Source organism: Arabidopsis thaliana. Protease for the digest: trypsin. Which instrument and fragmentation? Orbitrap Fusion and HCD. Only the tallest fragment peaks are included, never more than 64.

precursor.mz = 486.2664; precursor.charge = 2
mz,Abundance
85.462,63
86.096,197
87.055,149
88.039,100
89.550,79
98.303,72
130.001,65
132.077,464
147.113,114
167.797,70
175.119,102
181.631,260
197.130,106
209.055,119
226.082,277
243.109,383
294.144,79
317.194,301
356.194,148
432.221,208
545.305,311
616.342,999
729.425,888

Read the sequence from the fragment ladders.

The precursor, m/z 486.2664 with charge state 2+, has neutral mass 970.518 Da.

y series from the C-terminal end, starting value H2O + H+ (19.018):
y1 175.119: +156.101 = R
y3 317.194: +142.075 = maybe A + A
y4 432.221: +115.027 = D
y5 545.305: +113.084 = L/I
y6 616.342: +71.037 = A
y7 729.425: +113.083 = L/I
From the last y ion up to MH+: 242.10 = a gap that could be N + Q

b ladder (N-terminus first), start = proton (1.007):
b2 243.109: +242.102 = a gap that could be N + Q
b3 356.194: +113.085 = L/I

Putting the steps together: {242.102}LALD{142.075}R. This is not a full sequence. Leu and Ile weigh the same, so both are written L.

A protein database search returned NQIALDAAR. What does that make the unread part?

NQ weighs 242.102, for the gap of 242.102.
AA weighs 142.074, for the gap of 142.075.
The peptide's calculated mass is 970.520 Da.

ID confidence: 99%
Annotation:
m/z 175.119: y1
m/z 317.194: y3
m/z 432.221: y4
m/z 545.305: y5
m/z 616.342: y6
m/z 729.425: y7
m/z 243.109: b2
m/z 356.194: b3
m/z 226.082: b2-17
m/z 87.055: a1
m/z 86.096: imm(L/I)
m/z 88.039: imm(D)